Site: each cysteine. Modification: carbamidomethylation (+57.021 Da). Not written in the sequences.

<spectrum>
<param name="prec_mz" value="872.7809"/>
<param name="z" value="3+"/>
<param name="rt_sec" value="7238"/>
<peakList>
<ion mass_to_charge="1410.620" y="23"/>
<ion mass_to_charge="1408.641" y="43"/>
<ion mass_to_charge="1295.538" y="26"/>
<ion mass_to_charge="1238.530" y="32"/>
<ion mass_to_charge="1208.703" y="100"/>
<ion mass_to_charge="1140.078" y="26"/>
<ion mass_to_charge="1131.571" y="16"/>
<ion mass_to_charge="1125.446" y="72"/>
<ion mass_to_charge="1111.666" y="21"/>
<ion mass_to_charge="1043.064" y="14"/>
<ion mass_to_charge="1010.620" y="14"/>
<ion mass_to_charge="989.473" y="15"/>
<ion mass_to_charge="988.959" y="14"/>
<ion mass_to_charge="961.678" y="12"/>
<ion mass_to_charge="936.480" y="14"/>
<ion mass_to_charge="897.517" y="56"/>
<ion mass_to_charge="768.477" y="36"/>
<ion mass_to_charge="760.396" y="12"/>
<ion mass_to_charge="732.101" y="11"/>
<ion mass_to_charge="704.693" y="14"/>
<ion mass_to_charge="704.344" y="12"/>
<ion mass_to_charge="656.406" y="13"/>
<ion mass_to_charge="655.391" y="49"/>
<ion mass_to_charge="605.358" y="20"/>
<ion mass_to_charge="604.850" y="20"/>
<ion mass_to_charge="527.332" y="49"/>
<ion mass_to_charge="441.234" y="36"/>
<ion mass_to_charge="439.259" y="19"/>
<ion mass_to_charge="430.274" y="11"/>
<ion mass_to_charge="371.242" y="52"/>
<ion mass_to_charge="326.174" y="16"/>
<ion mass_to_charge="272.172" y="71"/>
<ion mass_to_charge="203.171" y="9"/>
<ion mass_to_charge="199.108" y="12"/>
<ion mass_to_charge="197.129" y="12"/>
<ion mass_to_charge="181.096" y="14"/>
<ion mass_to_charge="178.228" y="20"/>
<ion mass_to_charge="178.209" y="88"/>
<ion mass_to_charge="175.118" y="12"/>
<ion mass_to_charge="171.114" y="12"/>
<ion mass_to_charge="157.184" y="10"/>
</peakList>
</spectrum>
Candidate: AVPPNNSNAAEDDLPTLELQGVVPR (0.90)
Modifications: none; Elemental formula: C112H182N32O40; Theoretical neutral mass: 2615.3191 Da; Explained intensity: 52%; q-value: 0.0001
Ion assignments: 171.11 b2; 175.12 y1; 181.10 internal PT-H2O; 197.13 internal VP; 199.11 internal PT; 272.17 y2; 326.17 internal DLP; 371.24 y3; 441.23 internal PTLE; 527.33 y5; 604.85 y11++; 655.39 y6; 768.48 y7; 897.52 y8; 1208.70 y11; 1408.64 b14

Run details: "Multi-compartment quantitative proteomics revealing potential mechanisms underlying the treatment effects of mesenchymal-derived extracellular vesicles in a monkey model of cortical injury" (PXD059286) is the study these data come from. Organism(s): Macaca mulatta. Experimental condition: material: depleted plasma; health: cortical injury of primary motor cortex; time: 14 days after injury (before second infusion). Digestion protease: trypsin. Setup: Orbitrap Fusion Lumos, HCD.